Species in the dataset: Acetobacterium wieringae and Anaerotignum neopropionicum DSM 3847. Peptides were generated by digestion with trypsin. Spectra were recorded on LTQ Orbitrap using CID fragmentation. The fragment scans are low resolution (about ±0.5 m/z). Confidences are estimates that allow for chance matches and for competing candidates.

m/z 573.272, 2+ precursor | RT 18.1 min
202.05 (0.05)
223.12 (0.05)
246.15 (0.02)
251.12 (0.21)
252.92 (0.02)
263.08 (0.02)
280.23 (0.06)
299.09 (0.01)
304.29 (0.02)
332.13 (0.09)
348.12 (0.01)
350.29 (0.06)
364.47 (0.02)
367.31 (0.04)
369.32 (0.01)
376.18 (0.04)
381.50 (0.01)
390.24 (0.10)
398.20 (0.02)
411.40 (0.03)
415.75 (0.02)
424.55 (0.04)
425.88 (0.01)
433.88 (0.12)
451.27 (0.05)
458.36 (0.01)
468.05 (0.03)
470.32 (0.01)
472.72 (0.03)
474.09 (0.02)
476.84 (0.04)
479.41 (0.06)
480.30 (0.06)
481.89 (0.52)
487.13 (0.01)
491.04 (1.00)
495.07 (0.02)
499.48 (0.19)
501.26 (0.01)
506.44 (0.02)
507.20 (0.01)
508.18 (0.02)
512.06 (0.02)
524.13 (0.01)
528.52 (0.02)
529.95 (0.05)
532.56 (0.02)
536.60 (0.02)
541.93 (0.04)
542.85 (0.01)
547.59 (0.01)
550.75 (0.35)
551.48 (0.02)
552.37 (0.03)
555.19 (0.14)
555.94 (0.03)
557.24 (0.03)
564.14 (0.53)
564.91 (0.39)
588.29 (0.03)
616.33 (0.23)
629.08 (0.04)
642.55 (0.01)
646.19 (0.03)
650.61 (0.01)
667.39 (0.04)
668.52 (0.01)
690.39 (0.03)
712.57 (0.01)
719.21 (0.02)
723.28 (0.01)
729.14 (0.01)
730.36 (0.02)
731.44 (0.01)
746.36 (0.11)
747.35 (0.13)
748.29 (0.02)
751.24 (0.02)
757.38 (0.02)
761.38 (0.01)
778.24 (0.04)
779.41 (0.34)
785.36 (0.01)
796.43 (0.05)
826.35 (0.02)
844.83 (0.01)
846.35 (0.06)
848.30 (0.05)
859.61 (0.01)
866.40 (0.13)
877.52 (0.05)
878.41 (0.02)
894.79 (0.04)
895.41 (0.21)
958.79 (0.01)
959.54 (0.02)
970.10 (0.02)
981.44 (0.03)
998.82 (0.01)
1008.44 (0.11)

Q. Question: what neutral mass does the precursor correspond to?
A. The calculation (m/z − 1.00728) × 2 returns 1144.529 Da.

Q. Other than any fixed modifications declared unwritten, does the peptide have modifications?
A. None.

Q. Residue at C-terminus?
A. The residue is phenylalanine (F).

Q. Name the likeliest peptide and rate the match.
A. HLVEHYSNF
How sure: 99%
Lower-ranked matches: none close

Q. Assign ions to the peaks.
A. y2 = 280.23, y3 = 367.31, y5 = 667.39, y6 = 796.43, y7 = 895.41, y8 = 1008.44, b2 = 251.12, b4 = 479.41, b5 = 616.33, b6 = 779.41, b7 = 866.40, b7(2+) = 433.88, b8(2+) = 491.04, y6-18 = 778.24, y7-18 = 877.52, b3-18 = 332.13, b7-18 = 848.30, a2 = 223.12, a4 = 451.27, precursor-18(2+) = 564.14, y5 M+1 = 668.52

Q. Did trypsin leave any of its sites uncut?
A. It has none.

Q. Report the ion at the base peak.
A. The identity of the m/z 491.04 peak is b8(2+): the first 8 residues (HLVEHYSN), charge 2+.